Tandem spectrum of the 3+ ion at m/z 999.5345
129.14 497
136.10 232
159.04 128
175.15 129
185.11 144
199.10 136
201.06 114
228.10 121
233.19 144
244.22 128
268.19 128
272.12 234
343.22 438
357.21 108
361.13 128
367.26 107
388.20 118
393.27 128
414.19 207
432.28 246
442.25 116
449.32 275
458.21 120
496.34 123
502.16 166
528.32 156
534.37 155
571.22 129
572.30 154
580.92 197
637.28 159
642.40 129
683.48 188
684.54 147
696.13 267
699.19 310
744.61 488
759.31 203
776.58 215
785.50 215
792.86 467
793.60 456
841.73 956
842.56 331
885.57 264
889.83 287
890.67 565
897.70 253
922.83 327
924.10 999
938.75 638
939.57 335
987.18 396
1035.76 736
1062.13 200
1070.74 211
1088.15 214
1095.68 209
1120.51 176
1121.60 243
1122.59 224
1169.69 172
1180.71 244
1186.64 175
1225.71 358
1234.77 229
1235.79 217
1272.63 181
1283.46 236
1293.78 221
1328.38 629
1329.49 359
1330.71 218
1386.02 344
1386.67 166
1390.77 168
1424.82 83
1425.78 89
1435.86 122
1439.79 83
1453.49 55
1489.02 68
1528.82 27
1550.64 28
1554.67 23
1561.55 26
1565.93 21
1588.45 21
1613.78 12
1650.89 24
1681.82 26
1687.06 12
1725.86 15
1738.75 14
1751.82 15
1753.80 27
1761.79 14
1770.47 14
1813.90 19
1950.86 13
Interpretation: GTMAAPAVVEPPPPPPPPPTPTPPPPPPAPK (confidence 99%)
Precursor error: -2.2 ppm; Share of listed intensity explained: 40%; Protein: Formin-binding protein 4 (Fnbp4, Q6ZQ03); Protein's organism: Mus musculus; Order taken from the database: G1-T2, M3-A4, A7-V8, V9-E10, P19-T20, P21-T22, P23-A29
Fragment assignments:
y2+ 244.22
y9+ 897.70
y9++ 449.32
y11+ 1095.68
y13+ 1293.78
y14+ 1390.77
y14++ 696.13
y15++ 744.61
y16++ 792.86
y17+ 1681.82
y17++ 841.73
y19++ 938.75
y20++ 987.18
y21++ 1035.76
y25++ 1234.77
y26++ 1283.46
b2+ 159.04
b4+ 361.13
b5+ 432.28
b8+ 699.19
b12+ 1121.60
b30++ 1425.78
y1-H2O+ 129.14
b3-H2O+ 272.12
b4-H2O+ 343.22
b5-H2O+ 414.19
a7+ 572.30

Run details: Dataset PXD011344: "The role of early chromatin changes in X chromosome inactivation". Derived from Mus musculus. Experimental condition: strain: TX1072 female embryonic stem cell line or derived clone; material: embryonic stem cell nuclear extract; extract: anti-FLAG immunoprecipitation, on-bead digest. The peptides result from digestion with trypsin. Precursors were fragmented using HCD; instrument: Orbitrap Fusion. Fragment masses are of low resolution, good to about 0.5 m/z.